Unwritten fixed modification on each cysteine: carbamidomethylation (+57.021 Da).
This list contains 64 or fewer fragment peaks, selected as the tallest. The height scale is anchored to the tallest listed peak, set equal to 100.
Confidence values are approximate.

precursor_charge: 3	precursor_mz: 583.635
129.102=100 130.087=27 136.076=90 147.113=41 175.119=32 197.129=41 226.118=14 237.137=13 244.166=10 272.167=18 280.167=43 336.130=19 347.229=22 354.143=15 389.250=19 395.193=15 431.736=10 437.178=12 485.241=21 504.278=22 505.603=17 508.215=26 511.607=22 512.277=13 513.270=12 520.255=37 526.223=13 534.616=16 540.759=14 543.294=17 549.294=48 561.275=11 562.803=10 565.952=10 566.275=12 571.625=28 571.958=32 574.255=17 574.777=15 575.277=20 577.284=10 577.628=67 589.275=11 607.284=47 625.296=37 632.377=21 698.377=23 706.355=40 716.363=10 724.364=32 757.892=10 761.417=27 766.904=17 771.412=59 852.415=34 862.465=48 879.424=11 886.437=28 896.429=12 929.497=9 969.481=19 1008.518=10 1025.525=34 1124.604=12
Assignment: ESHTAVVYTEKDNKK
Estimated confidence: 0.99
Mods: none
Molecular formula: C75H121N21O27
Explained intensity: 54%
Bonds covered: 11 of 14
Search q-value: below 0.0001
Protein: Host cell factor 1 (HCFC1, P51610)
Organism: Homo sapiens
Neutral mass: 1747.883 Da
Stretches of unproven order: E1-S2, T4-A5, N13-K14
Peak labels:
129.102=100(y1-H2O) 130.087=27(y1-NH3) 136.076=90(imm(Y)) 147.113=41(y1) 175.119=32(unknown) 197.129=41(unknown) 226.118=14(unknown) 237.137=13(unknown) 244.166=10(unknown) 272.167=18(unknown) 280.167=43(unknown) 336.130=19(b3-H2O) 347.229=22(unknown) 354.143=15(b3) 389.250=19(y3) 395.193=15(unknown) 431.736=10(y7 2+) 437.178=12(b4-H2O) 485.241=21(unknown) 504.278=22(y4) 505.603=17(unknown) 508.215=26(b5-H2O) 511.607=22(y13 3+) 512.277=13(unknown) 513.270=12(y8 2+) 520.255=37(unknown) 526.223=13(b5) 534.616=16(unknown) 540.759=14(unknown) 543.294=17(unknown) 549.294=48(unknown) 561.275=11(unknown) 562.803=10(y9 2+) 565.952=10(unknown) 566.275=12(unknown) 571.625=28(unknown) 571.958=32(unknown) 574.255=17(unknown) 574.777=15(unknown) 575.277=20(unknown) 577.284=10(unknown) 577.628=67(p-H2O 3+) 589.275=11(unknown) 607.284=47(b6-H2O) 625.296=37(b6) 632.377=21(y5) 698.377=23(y12 2+) 706.355=40(b7-H2O) 716.363=10(unknown) 724.364=32(b7) 757.892=10(y13-H2O 2+) 761.417=27(y6) 766.904=17(y13 2+) 771.412=59(unknown) 852.415=34(unknown) 862.465=48(y7) 879.424=11(unknown) 886.437=28(unknown) 896.429=12(unknown) 929.497=9(unknown) 969.481=19(unknown) 1008.518=10(y8-NH3) 1025.525=34(y8) 1124.604=12(y9)

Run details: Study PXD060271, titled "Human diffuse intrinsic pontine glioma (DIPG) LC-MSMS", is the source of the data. The analysed material came from Homo sapiens. The proteins were cleaved with trypsin. Instrument: Q Exactive HF, HCD.